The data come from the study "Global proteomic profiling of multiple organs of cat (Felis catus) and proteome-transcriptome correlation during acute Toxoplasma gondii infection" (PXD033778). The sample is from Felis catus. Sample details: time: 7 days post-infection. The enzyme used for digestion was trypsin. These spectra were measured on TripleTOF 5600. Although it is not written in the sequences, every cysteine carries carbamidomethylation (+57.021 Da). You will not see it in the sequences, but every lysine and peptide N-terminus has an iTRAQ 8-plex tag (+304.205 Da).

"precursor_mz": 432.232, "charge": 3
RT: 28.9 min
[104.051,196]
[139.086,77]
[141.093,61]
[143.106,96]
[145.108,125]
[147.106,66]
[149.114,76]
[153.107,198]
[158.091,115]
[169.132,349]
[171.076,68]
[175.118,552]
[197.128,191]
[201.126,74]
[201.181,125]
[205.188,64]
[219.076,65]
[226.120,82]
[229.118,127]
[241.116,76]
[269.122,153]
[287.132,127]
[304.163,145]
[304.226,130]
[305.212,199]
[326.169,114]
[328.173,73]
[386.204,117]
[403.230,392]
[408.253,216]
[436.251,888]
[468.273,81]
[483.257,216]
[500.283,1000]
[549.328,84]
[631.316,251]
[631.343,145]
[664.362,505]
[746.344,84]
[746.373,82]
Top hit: MIDMPVER
Confidence: near certain
Modified residues: only the fixed ones
Share of listed intensity explained: 75%
Bond coverage: 7 of 7
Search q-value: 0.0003
From protein: RNA-binding protein with serine-rich domain 1 (SRSF6, A0ABI7WDB4)
Residues whose order the peaks leave open: none
Peak assignments: 175.118 is y1, 304.163 is y2, 403.230 is y3, 500.283 is y4, 631.316 is y5, 746.344 is y6, 436.251 is b1, 549.328 is b2, 664.362 is b3, 158.091 is y1-17, 287.132 is y2-17, 386.204 is y3-17, 483.257 is y4-17, 408.253 is a1, 169.132 is internal PV-28, 197.128 is internal PV, 229.118 is internal ID, 326.169 is internal PVE, 104.051 is imm(M), 305.212 is tag ion